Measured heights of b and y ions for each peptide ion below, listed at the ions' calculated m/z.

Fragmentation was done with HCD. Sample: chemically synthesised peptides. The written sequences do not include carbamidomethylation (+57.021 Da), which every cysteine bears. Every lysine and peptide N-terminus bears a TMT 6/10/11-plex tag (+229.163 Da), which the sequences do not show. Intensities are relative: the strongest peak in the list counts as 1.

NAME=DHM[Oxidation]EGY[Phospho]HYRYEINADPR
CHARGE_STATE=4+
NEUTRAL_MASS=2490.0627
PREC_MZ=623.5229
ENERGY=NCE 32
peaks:
(272.172,1.000) = y2
(740.640,0.400) = b15^3
(678.619,0.090) = b13^3
(175.119,0.070) = y1
(482.256,0.060) = b2
(702.298,0.050) = b14^3
(345.197,0.040) = b1
(602.910,0.040) = b11^3
(903.861,0.040) = b11^2
(315.149,0.030) = b3^2
(640.604,0.030) = b12^3
(241.632,0.020) = b2^2
(379.671,0.020) = b4^2
(408.181,0.020) = b5^2
(529.696,0.020) = b6^2
(572.279,0.020) = y5
(598.226,0.020) = b7^2
(717.350,0.020) = y11^2
(758.334,0.020) = b4
(867.375,0.020) = y13^2
(505.541,0.010) = b9^3
(629.291,0.010) = b3
(685.363,0.010) = y6
(757.808,0.010) = b9^2
(814.405,0.010) = y7
(931.897,0.010) = y14^2
(960.403,0.010) = b12^2

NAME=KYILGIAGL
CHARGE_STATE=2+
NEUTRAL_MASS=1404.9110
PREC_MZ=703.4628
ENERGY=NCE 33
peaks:
(573.886,1.000) = b6^2
(609.405,0.980) = b7^2
(517.344,0.720) = b5^2
(637.915,0.400) = b8^2
(488.833,0.250) = b4^2
(260.160,0.070) = y3
(189.123,0.060) = y2
(1033.681,0.060) = b5
(587.428,0.050) = b1
(863.576,0.050) = b3
(132.102,0.040) = y1
(976.660,0.040) = b4
(1146.765,0.040) = b6
(750.491,0.030) = b2
(543.350,0.020) = y6
(373.245,0.010) = y4
(430.266,0.010) = y5

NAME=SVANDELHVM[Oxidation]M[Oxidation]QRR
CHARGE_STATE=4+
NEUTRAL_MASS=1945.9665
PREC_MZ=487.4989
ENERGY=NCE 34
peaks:
(416.271,1.000) = b2
(487.308,0.875) = b3
(716.378,0.511) = b5
(495.242,0.443) = y7^2
(845.420,0.318) = b6
(601.351,0.307) = b4
(426.713,0.205) = y6^2
(317.202,0.193) = b1
(330.497,0.193) = y7^3
(551.784,0.182) = y8^2
(175.119,0.148) = y1
(368.192,0.114) = y8^3
(958.504,0.091) = b7
(616.305,0.080) = y9^2
(673.819,0.080) = y10^2
(548.285,0.068) = b8^2
(377.178,0.045) = y5^2
(411.206,0.045) = y9^3
(730.840,0.034) = y11^2
(230.143,0.011) = y3^2
(597.819,0.011) = b9^2
(766.359,0.011) = y12^2

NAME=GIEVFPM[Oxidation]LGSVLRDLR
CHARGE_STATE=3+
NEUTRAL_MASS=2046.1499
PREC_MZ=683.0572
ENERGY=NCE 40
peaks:
(288.203,1.000) = y2
(529.318,0.360) = b3
(628.387,0.360) = b4
(775.455,0.270) = b5
(175.119,0.220) = y1
(400.276,0.080) = b2
(287.192,0.070) = b1
(915.537,0.040) = y8
(403.230,0.030) = y3
(880.484,0.030) = b14^2
(514.814,0.020) = y9^2
(872.508,0.020) = b6
(880.990,0.020) = y15^2
(386.245,0.010) = y6^2
(824.448,0.010) = y14^2
(1028.621,0.010) = y9